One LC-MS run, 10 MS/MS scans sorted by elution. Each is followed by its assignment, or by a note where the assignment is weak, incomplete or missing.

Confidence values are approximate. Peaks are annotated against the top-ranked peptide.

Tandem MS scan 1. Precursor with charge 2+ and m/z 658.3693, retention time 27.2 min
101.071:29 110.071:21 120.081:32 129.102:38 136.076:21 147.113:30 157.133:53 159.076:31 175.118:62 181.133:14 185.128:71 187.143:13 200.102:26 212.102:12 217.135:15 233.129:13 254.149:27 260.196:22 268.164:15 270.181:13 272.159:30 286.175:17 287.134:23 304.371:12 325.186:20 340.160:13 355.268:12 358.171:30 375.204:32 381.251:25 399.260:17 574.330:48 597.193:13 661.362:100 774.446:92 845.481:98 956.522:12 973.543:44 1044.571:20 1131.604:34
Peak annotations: 175.118 (y(1) +R), 574.330 (y(6)), 661.362 (y(7) +S), 774.446 (y(8) +L), 845.481 (y(9) +A), 973.543 (y(10) +Q), 1044.571 (y(11) +A), 1131.604 (y(12) +S), 185.128 (b(2) +IA), 272.159 (b(3) +S), 956.522 (y(10)-NH3), 254.149 (b(3)-H2O), 325.186 (b(4)-H2O), 157.133 (a(2)), 159.076 (AS internal), 200.102 (AQ internal), 287.134 (SAQ internal), 358.171 (ASAQ internal), 101.071 (immonium Q)
Proposed peptides: {"IASAQALSGTGALR": "75%", "anything else": "25%"}
Precursor neutral mass: 1314.724 Da

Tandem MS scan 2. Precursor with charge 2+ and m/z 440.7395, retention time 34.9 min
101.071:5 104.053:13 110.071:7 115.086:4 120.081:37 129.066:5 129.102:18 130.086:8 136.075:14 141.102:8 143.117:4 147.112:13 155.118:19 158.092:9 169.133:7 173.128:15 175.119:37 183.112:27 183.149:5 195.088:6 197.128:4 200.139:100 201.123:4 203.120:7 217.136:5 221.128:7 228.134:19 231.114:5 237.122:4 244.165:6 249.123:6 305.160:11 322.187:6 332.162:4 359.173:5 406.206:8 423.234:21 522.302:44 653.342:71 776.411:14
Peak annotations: 175.119 (y(1) +R), 522.302 (y(4) +SFL), 653.342 (y(5) +M), 228.134 (b(2) +(carb)-AL), 359.173 (b(3) +M), 158.092 (y(1)-NH3), 200.139 (a(2)), 332.162 (LMS internal), 104.053 (immonium M), 120.081 (immonium F)
Proposed peptides: {"(carb)-ALMSFLR": "65%", "VQMSFLR": "10%", "anything else": "25%"}
Precursor neutral mass: 879.464 Da

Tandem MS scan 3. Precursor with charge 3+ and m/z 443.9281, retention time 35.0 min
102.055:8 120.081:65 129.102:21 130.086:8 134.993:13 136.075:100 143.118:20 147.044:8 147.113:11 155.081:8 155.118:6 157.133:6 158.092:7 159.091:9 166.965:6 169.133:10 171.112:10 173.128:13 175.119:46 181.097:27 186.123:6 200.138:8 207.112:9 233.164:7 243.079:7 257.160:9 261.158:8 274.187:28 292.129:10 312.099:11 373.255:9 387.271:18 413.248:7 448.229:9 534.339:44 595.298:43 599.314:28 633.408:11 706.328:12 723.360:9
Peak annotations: 175.119 (y(1) +R), 274.187 (y(2) +V), 387.271 (y(3) +L), 534.339 (y(4) +F), 633.408 (y(5) +V), 186.123 (b(2) +KG), 413.248 (b(4) +NI), 599.314 (b(6) +EG), 158.092 (y(1)-NH3), 257.160 (y(2)-NH3), 102.055 (immonium E), 120.081 (immonium F)
Proposed peptides: {"KGNIEGPVFLVR as its M+1 isotope": "99%"}
Matched intensity: 40%
Precursor neutral mass: 1328.762 Da (M+1 peak)

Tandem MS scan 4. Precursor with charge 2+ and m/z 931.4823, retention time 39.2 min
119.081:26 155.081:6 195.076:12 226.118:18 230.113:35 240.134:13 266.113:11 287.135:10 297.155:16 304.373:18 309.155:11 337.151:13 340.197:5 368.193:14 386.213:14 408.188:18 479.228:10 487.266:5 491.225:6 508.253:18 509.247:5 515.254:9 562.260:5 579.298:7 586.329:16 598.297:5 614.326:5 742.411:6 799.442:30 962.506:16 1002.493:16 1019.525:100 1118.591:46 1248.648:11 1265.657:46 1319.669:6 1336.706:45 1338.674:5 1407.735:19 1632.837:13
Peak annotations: 386.213 (y(3) +RPN), 586.329 (y(5) +TV), 742.411 (y(7) +GV), 799.442 (y(8) +G), 962.506 (y(9) +Y), 1019.525 (y(10) +G), 1118.591 (y(11) +V), 1265.657 (y(12) +F), 1336.706 (y(13) +A), 1407.735 (y(14) +A), 230.113 (b(2) +TQ), 287.135 (b(3) +G), 1632.837 (b(17)), 1002.493 (y(10)-NH3), 1248.648 (y(12)-NH3), 1319.669 (y(13)-NH3), 508.253 (b(6)-H2O), 155.081 (GP internal), 226.118 (GPA internal), 240.134 (PAA internal), 297.155 (GPAA internal)
Proposed peptides: {"TQGPAAAFVGYGGVTVRPN": "99%"}
Matched intensity: 72%
Precursor neutral mass: 1860.950 Da

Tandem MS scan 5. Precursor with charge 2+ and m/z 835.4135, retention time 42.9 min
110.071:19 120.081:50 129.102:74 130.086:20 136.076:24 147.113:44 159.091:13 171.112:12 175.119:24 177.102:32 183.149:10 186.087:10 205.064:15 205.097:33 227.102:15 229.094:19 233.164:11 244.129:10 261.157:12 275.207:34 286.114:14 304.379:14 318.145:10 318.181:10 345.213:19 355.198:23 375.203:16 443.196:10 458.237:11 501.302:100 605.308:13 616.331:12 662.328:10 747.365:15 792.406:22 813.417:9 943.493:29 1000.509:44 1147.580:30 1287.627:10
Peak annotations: 147.113 (y(1) +K), 275.207 (y(2) +K), 501.302 (y(4) +PE), 616.331 (y(5) +D), 747.365 (y(6) +M), 943.493 (y(8) +PV), 1000.509 (y(9) +G), 1147.580 (y(10) +F), 205.097 (b(2) +GF), 318.181 (b(3) +L), 375.203 (b(4) +G), 129.102 (y(1)-H2O), 130.086 (y(1)-NH3), 458.237 (b(5)-CH4SO), 605.308 (b(6)-CH4SO), 662.328 (b(7)-CH4SO), 177.102 (a(2)), 171.112 (LG internal), 205.064 (GM(ox) internal), 227.102 (PE internal), 233.164 (FL-CO internal), 261.157 (FL internal), 318.145 (LGM(ox) internal), 355.198 (PEK internal), 443.196 (PVMD internal), 120.081 (immonium F)
Proposed peptides: {"GFLGM(ox)FGPVMDPEKK as its M+1 isotope": "99%"}
Matched intensity: 76%
Precursor neutral mass: 1668.812 Da (M+1 peak)

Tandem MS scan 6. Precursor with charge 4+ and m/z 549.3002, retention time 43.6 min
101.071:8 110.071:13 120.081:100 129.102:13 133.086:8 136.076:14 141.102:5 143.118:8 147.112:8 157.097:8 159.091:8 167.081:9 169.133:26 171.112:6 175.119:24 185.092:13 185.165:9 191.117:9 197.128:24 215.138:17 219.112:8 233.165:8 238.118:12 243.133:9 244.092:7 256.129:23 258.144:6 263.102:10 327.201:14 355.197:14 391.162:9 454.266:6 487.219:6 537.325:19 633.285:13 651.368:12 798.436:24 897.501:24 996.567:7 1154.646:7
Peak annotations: 175.119 (y(1) +R), 537.325 (y(4) +PHK), 651.368 (y(5) +N), 798.436 (y(6) +F), 897.501 (y(7) +V), 996.567 (y(8) +V), 1154.646 (y(10) +SA), 243.133 (b(2) +EL), 633.285 (b(5) +FDQ), 487.219 (b(4)-H2O), 215.138 (a(2)), 143.118 (AV-CO internal), 157.097 (PS-CO internal), 167.081 (PS-H2O internal), 169.133 (PV-CO internal), 171.112 (AV internal), 185.092 (PS internal), 197.128 (PV internal), 238.118 (PSA-H2O internal), 244.092 (DQ internal), 256.129 (PSA internal), 258.144 (SAV internal), 263.102 (FD internal), 355.197 (PSAV internal), 391.162 (FDQ internal), 454.266 (PSAVV internal), 101.071 (immonium Q), 110.071 (immonium H), 120.081 (immonium F)
Proposed peptides: {"ELFDQPVLPSAVVFNPHKR as its M+1 isotope": "99%"}
Matched intensity: 82%
Precursor neutral mass: 2193.172 Da (M+1 peak)

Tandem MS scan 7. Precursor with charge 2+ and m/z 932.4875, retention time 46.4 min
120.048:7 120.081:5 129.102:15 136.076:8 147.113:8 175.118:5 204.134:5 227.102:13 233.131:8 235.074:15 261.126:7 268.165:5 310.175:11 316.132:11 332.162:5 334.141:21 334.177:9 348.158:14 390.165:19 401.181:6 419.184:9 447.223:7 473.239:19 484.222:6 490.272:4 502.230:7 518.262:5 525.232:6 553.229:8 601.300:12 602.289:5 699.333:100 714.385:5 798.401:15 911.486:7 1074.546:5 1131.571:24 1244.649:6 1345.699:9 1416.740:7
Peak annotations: 147.113 (y(1) +K), 310.175 (y(2) +Y), 473.239 (y(3) +Y), 699.333 (y(5) +PE), 798.401 (y(6) +V), 911.486 (y(7) +I), 1074.546 (y(8) +Y), 1131.571 (y(9) +G), 1244.649 (y(10) +I), 1345.699 (y(11) +T), 1416.740 (y(12) +A), 334.141 (b(3) +VSM(ox)), 447.223 (b(4) +L), 518.262 (b(5) +A), 129.102 (y(1)-H2O), 316.132 (b(3)-H2O), 601.300 (b(6)-H2O), 714.385 (b(7)-H2O), 490.272 (a(5)), 227.102 (PE internal), 233.131 (M(ox)L-CO internal), 235.074 (SM(ox) internal), 261.126 (M(ox)L internal), 332.162 (M(ox)LA internal), 334.177 (IGY internal), 348.158 (SM(ox)L internal), 390.165 (PEY internal), 553.229 (PEYY internal), 136.076 (immonium Y)
Proposed peptides: {"VSM(ox)LATIGYIVPEYYK as its M+1 isotope": "99%"}
Matched intensity: 86%
Precursor neutral mass: 1862.960 Da (M+1 peak)

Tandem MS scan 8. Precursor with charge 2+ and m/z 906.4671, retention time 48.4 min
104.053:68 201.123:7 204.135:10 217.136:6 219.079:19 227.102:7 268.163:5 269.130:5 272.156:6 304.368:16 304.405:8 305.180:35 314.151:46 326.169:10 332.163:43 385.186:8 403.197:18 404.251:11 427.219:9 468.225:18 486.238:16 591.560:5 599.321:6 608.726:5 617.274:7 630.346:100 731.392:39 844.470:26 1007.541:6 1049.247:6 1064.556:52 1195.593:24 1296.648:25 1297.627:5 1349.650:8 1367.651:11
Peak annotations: 204.135 (y(2) +GK), 305.180 (y(3) +T), 404.251 (y(4) +V), 630.346 (y(6) +PE), 731.392 (y(7) +T), 844.470 (y(8) +I), 1007.541 (y(9) +Y), 1064.556 (y(10) +G), 1195.593 (y(11) +M), 1296.648 (y(12) +T), 201.123 (b(2) +IS), 332.163 (b(3) +M), 314.151 (b(3)-H2O), 599.321 (b(6)-H2O), 219.079 (SM internal), 227.102 (PE internal), 326.169 (PEV internal), 403.197 (SMLA internal), 427.219 (TPEV internal), 104.053 (immonium M)
Proposed peptides: {"ISMLATMGYITPEVTGK": "75%", "anything else": "25%"}
Precursor neutral mass: 1810.920 Da

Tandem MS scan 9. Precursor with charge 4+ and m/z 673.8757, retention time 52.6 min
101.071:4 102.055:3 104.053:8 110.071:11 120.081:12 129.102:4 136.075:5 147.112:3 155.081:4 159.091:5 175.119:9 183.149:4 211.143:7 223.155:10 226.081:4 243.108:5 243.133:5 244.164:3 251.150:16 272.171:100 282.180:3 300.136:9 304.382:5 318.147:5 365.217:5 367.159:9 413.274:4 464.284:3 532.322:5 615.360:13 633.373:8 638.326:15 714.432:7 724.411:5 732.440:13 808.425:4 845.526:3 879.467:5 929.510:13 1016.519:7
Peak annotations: 175.119 (y(1) +R), 272.171 (y(2) +P), 638.326 (y(6)), 808.425 (y(8) +GI), 879.467 (y(9) +A), 1016.519 (y(10) +H), 251.150 (b(2) +HL), 532.322 (b(5) +PLA), 633.373 (b(6) +T), 732.440 (b(7) +V), 845.526 (b(8) +L), 615.360 (b(6)-H2O), 714.432 (b(7)-H2O), 223.155 (a(2)), 155.081 (PG internal), 183.149 (LP-CO internal), 211.143 (LP internal), 243.108 (NQ internal), 243.133 (LE internal), 282.180 (PLA internal), 365.217 (IPGP internal), 367.159 (PGPD internal), 101.071 (immonium Q), 102.055 (immonium E), 110.071 (immonium H), 120.081 (immonium F)
Proposed peptides: {"HLPLATVLENQIFVVHAGIPGPDPR as its M+2 isotope": "85%", "anything else": "15%"}
Matched intensity: 79%
Precursor neutral mass: 2691.474 Da (M+2 peak)

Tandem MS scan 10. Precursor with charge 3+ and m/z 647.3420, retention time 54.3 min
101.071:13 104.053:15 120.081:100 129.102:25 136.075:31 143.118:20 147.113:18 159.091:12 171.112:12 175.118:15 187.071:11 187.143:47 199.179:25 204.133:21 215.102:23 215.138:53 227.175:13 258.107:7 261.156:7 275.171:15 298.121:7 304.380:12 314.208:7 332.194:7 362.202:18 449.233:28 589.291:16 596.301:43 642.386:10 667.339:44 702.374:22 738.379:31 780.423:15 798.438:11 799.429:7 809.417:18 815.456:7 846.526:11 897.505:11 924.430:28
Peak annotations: 147.113 (y(1) +K), 204.133 (y(2) +G), 261.156 (y(3) +G), 332.194 (y(4) +A), 589.291 (y(6) +EQ), 702.374 (y(7) +L), 815.456 (y(8) +L), 227.175 (b(2) +LL), 129.102 (y(1)-H2O), 798.438 (y(8)-NH3), 199.179 (a(2)), 101.071 (immonium Q), 104.053 (immonium M), 120.081 (immonium F), 136.075 (immonium Y)
Proposed peptides: {"LLYEAAPMSFLLEQAGGK as its M+2 isotope": "90%"}
Matched intensity: 40%
Precursor neutral mass: 1939.004 Da (M+2 peak)

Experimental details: Species sampled: Prorocentrum donghaiense. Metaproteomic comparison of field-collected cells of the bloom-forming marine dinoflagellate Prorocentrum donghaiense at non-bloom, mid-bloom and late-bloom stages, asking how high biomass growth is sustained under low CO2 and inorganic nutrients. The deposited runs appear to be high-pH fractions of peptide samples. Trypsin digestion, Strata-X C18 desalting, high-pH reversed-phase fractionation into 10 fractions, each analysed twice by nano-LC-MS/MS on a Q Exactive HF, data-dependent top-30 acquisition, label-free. Conditions of this sample: material: cells (field phytoplankton); setting: coastal sea, dinoflagellate bloom area; extract: tryptic peptides, high-pH reversed-phase fraction. Digestion was done with trypsin. Spectra from Q Exactive HF, fragmentation method HCD.